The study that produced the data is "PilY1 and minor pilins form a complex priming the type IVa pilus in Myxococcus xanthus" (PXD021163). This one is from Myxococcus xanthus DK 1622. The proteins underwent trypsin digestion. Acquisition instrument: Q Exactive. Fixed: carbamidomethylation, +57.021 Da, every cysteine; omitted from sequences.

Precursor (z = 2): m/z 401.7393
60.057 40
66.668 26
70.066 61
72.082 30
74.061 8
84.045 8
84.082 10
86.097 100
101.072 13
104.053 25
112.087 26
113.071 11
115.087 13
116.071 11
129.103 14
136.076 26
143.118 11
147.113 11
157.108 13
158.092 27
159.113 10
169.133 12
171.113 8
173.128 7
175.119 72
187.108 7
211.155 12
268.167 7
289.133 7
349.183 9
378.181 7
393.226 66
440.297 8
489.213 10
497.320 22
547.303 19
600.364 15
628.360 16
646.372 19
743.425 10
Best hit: RVALGMR, probability 99%
Mods: none; Chemical formula: C33H63N13O8S; Matched intensity: 58%; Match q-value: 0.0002; Organism: Myxococcus xanthus; Measured neutral mass: 801.464 Da; Residues the ladder does not order: A3-L4
Identified fragments: 175.119 is y(1) | 547.303 is y(5) | 646.372 is y(6) | 440.297 is b(4) | 497.320 is b(5) | 628.360 is b(6) | 157.108 is y(1)-18 | 158.092 is y(1)-17 | 289.133 is y(2)-17 | 600.364 is a(6) | 393.226 is prec-17^2 | 143.118 is internal VA-28 | 171.113 is internal VA | 72.082 is V immonium | 86.097 is L/I immonium | 104.053 is M immonium | 112.087 is R-17 immonium